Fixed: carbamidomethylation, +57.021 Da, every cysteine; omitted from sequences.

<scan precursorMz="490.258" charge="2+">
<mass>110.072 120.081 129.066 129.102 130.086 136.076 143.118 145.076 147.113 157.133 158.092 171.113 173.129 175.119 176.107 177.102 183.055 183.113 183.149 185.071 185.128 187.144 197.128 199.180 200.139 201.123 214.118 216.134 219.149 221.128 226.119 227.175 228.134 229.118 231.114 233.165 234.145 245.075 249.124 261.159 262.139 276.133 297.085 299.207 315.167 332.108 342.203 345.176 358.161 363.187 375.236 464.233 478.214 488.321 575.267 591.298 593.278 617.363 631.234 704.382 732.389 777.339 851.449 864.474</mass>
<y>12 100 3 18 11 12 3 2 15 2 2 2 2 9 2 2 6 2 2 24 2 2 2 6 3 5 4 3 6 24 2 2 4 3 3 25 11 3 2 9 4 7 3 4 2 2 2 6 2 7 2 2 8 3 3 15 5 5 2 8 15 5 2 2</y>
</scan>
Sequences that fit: {"GAFLIDESK": "secure"}
Modified residues: none
Molecular formula: C44H70N10O15
Explained intensity: 58%
Backbone bonds with an ion: 7 of 8
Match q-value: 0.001
Measured neutral mass: 978.501 Da
Matched peaks:
- 120.081: immonium F
- 129.066: b_2
- 129.102: y_1-H2O
- 130.086: y_1-NH3
- 147.113: y_1
- 199.180: int. LI-CO
- 201.123: int. ID-CO
- 216.134: y_2-H2O
- 227.175: int. LI
- 229.118: int. ID
- 233.165: int. FL-CO
- 234.145: y_2
- 245.075: int. DE
- 261.159: int. FL
- 276.133: b_3
- 332.108: int. DES
- 342.203: int. LID
- 345.176: y_3-H2O
- 358.161: int. IDE
- 363.187: y_3
- 478.214: y_4
- 591.298: y_5
- 704.382: y_6
- 851.449: y_7

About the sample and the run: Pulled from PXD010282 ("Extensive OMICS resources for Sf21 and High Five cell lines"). Species in the dataset: Spodoptera frugiperda and Trichoplusia ni. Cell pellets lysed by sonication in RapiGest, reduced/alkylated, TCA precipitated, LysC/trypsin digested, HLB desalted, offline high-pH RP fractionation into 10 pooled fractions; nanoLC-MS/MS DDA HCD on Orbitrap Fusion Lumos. Sample details: strain: Sf21; material: cells; extract: tryptic peptides, high pH reversed-phase prefractionated; method: MaxQuant Andromeda peak list, HCD FTMS. Enzyme used for proteolysis: trypsin. Fragment m/z values are singly charged equivalents where a charge could be assigned, and as recorded otherwise.